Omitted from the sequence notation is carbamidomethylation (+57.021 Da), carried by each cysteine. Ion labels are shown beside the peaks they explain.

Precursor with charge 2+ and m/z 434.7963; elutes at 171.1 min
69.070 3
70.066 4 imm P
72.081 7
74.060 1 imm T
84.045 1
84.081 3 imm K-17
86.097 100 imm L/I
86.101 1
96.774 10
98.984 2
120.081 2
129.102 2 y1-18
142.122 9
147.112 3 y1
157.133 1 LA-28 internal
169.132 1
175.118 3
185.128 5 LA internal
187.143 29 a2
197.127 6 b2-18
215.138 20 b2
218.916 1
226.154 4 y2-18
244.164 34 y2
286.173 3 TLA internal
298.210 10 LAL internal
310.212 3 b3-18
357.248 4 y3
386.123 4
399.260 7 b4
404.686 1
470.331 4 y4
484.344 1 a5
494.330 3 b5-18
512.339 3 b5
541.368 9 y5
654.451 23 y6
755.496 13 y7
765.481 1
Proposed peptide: ITLALLPK (fair); LTLALLPK (speculative)
Mass alone cannot separate the I and L versions.

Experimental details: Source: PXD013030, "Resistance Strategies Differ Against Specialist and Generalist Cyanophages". Sample details: organism: Synechococcus; treatment: cyanophage infection. The protein sample was treated with trypsin for digestion. How were the spectra acquired? On Q Exactive, using HCD.